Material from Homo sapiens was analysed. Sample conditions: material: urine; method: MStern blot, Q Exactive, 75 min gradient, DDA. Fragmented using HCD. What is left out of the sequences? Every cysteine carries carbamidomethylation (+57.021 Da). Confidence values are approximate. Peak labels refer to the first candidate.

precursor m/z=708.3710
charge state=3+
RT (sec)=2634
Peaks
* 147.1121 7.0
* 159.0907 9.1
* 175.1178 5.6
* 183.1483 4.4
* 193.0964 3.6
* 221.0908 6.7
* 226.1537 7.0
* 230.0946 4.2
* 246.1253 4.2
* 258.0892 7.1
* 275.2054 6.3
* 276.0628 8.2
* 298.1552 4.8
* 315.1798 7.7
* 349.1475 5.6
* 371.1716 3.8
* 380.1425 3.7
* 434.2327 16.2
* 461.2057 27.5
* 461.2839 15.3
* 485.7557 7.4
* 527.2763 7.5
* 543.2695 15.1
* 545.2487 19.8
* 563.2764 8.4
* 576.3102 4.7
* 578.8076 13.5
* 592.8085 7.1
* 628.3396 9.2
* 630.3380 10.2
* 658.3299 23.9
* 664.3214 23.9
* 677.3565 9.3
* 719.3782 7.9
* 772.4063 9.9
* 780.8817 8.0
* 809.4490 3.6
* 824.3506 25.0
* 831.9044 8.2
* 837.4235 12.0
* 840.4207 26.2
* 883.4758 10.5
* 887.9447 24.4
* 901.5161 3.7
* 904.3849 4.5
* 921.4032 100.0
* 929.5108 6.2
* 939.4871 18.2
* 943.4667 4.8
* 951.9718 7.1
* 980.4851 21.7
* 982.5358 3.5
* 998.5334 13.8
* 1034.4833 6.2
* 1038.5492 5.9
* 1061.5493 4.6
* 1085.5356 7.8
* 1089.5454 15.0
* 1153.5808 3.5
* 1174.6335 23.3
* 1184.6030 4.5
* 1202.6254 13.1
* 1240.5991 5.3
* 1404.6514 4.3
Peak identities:
147.1121: y(1)
159.0907: imm(W)
275.2054: y(2)
276.0628: b(2)
380.1425: int. YTD
461.2839: y(3)
485.7557: b(8)++
527.2763: int. PKSDV
543.2695: b(9)++
545.2487: b(4)
576.3102: y(4)
592.8085: b(10)++
630.3380: a(5)
658.3299: b(5)
677.3565: y(5)
831.9044: b(14)++
840.4207: y(6)
883.4758: b(7)
939.4871: y(7)
980.4851: b(16)-NH3++
1038.5492: y(8)
1085.5356: b(9)
1153.5808: y(9)
1184.6030: b(10)
1240.5991: y(10)
Proposed peptide: DCLRIPKSDVVYTDWKK 0.99
Formula: C95H151N25O28S
Calculated monoisotopic mass: 2122.0881 Da
Precursor mass error: +1.4 ppm
Intensity explained: 36%
Backbone bonds with an ion: 13 of 16
From protein: Alpha-1-acid glycoprotein 1 (ORM1, P02763)
Protein positions: 164-180
Precursor neutral mass: 2122.091 Da